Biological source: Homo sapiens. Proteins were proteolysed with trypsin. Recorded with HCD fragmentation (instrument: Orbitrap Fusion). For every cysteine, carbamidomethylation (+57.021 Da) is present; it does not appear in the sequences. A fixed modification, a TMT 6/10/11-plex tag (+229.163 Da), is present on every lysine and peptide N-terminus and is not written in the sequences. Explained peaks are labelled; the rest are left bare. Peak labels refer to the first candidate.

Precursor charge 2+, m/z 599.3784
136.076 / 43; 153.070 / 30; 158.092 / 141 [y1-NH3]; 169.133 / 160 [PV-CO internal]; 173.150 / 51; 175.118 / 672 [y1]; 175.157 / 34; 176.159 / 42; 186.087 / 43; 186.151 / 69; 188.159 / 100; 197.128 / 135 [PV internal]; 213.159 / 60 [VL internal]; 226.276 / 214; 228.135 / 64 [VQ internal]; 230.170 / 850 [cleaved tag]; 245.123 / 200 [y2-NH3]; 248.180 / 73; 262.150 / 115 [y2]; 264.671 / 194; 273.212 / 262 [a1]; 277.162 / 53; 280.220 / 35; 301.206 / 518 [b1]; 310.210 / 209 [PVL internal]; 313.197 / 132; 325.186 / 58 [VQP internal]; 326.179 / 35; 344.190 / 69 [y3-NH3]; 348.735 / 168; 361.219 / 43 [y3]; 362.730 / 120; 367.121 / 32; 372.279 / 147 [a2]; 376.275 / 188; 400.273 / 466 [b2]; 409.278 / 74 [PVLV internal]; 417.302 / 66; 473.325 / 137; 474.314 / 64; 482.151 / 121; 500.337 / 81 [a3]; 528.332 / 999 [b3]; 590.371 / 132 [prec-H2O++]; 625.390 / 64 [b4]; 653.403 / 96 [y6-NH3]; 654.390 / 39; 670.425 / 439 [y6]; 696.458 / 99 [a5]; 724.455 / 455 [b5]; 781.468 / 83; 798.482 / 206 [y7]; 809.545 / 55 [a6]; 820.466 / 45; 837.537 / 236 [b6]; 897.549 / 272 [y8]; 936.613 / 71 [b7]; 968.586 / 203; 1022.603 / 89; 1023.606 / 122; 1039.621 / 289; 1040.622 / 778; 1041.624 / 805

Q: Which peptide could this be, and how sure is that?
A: AVQPVLVSR - 0.99

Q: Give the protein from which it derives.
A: Lysophosphatidylcholine acyltransferase 2 (LPCAT2, Q7L5N7), residues 181 to 189.

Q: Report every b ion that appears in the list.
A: b1, b2, b3, b4, b5, b6 and b7.